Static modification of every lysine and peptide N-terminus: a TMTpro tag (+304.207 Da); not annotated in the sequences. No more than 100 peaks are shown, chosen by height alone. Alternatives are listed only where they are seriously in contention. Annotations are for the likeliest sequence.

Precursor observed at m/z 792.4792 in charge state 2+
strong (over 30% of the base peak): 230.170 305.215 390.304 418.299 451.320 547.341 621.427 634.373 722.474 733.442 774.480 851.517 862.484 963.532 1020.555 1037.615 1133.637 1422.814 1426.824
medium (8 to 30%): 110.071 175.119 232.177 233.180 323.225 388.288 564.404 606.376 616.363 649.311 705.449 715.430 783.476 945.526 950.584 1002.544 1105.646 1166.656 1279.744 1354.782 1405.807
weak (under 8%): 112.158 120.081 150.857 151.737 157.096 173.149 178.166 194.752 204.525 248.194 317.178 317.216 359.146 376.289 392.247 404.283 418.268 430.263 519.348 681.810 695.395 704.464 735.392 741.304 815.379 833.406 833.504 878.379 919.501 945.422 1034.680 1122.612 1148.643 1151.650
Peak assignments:
y(1)+ +K	451.320
y(2)+ +L	564.404
y(3)+ +G	621.427
y(4)+ +T	722.474
y(5)+ +E	851.517
y(6)+ +V	950.584
y(7)+ +S	1037.615
y(8)+ +E	1166.656
b(1)+ +I	418.299
b(2)+ +E	547.341
b(3)+ +S	634.373
b(4)+ +V	733.442
b(5)+ +E	862.484
b(6)+ +T	963.532
b(7)+ +G	1020.555
b(8)+ +L	1133.637
y(4)-H2O+	704.464
y(4)-NH3+	705.449
y(5)-H2O+	833.504
y(8)-H2O+	1148.643
b(3)-H2O+	616.363
b(4)-H2O+	715.430
b(6)-H2O+	945.526
b(7)-H2O+	1002.544
a(1)+	390.304
a(2)+	519.348
a(3)+	606.376
a(8)+	1105.646
precursor-H2O++	783.476
whole tag	305.215
Proposed peptide: IESVETGLK
Conf.: 99%
Other contenders: none
PTMs: only the fixed ones
Formula: C58[13C]14H124N12[15N]4O22
Mass error: +0.7 ppm
From protein: Mitochondrial ribosome-associated GTPase 1 (Mtg1, Q8R2R6)
Position in protein: 210-218
Organism: Mus musculus
Residues the ladder does not order: none

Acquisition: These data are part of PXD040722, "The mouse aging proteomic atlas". The sample was obtained from Mus musculus. Sample details: strain: C57BL/6J; genotype: wild type; mixed in run: ages 6, 15, 24 and 30 months. Proteins were digested with trypsin. Recorded on Orbitrap Fusion Lumos.